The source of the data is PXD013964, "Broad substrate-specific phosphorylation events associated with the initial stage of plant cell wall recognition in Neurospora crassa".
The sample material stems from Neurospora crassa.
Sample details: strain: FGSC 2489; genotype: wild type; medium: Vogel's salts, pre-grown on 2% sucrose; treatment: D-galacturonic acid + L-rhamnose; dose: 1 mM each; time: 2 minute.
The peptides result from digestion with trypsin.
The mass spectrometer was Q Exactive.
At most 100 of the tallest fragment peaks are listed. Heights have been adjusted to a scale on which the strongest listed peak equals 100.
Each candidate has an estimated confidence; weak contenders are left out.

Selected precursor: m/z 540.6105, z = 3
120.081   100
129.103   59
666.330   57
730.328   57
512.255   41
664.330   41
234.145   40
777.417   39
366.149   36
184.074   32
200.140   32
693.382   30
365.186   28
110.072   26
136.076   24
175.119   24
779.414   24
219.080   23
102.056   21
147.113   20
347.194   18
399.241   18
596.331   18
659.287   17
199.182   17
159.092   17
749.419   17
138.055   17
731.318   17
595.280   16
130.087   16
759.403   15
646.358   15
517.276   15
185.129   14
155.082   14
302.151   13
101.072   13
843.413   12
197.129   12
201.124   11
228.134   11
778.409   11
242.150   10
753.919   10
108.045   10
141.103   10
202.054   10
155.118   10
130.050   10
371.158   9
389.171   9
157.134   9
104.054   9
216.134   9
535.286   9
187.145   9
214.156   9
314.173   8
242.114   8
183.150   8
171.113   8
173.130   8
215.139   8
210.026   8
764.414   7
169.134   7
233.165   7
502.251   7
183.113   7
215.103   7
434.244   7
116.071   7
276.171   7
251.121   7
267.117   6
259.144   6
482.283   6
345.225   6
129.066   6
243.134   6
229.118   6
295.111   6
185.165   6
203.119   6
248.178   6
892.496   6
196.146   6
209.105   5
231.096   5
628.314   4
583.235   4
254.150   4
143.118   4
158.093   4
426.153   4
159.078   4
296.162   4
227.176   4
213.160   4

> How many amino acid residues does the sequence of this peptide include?
Its length is 14 residues.

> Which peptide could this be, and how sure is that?
KFSATELIAM[Oxidation]FMSK (confident)

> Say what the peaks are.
[(102.056, "imm E"), (104.054, "imm M"), (120.081, "imm F"), (129.103, "y1-H2O+"), (130.087, "y1-NH3+"), (147.113, "y1+"), (216.134, "y2-H2O+"), (234.145, "y2+"), (248.178, "a2+"), (259.144, "b2-NH3+"), (276.171, "b2+"), (365.186, "y3+"), (366.149, "int. AM[Oxidation]F"), (426.153, "int. M[Oxidation]FM"), (434.244, "b4+"), (512.255, "y4+"), (517.276, "b5-H2O+"), (535.286, "b5+"), (659.287, "y5+"), (664.330, "b6+"), (666.330, "y6-CH4SO+"), (730.328, "y6+"), (749.419, "a7+"), (759.403, "b7-H2O+"), (777.417, "b7+"), (779.414, "y7-CH4SO+"), (843.413, "y7+"), (892.496, "y8-CH4SO+")]